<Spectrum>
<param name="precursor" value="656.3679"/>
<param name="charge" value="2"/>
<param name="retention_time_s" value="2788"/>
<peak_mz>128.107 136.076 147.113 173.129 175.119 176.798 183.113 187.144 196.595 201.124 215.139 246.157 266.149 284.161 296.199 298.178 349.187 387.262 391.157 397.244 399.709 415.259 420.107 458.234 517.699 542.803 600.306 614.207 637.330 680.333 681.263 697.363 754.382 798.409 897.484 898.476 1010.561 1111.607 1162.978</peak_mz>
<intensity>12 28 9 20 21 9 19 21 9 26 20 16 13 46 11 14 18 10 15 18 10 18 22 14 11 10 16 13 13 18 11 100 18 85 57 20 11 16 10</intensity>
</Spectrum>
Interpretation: VTTLVTPPQEAR (very high, 99%)
Mods: none; Elemental formula: C57H98N16O19; Calculated mass: 1310.7194 Da; Precursor mass error: +1.4 ppm; Explained intensity: 70%; Source protein: GAIN-B domain-containing protein (PTSG_11855, F2U1L9); Residues: 1833-1844; Protein's organism: Salpingoeca rosetta; Neutral mass: 1310.721 Da; Stretches of unproven order: V1-T2, P8-E10
Assigned peaks:
175.119	y1
246.157	y2
600.306	y5
697.363	y6
349.187	y6(2+)
798.409	y7
399.709	y7(2+)
897.484	y8
1010.561	y9
1111.607	y10
201.124	b2
415.259	b4
680.333	y6-NH3
183.113	b2-H2O
284.161	b3-H2O
397.244	b4-H2O
173.129	a2
387.262	a4
187.144	int(TL-CO)
215.139	int(TL)
298.178	int(VTP)

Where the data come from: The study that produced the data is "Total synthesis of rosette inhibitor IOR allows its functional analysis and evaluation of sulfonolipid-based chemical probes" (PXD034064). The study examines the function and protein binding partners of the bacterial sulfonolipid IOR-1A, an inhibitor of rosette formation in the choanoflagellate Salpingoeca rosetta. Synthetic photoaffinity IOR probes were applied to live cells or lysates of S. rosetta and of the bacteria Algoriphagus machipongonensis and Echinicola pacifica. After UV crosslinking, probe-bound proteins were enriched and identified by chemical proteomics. Digest: trypsin.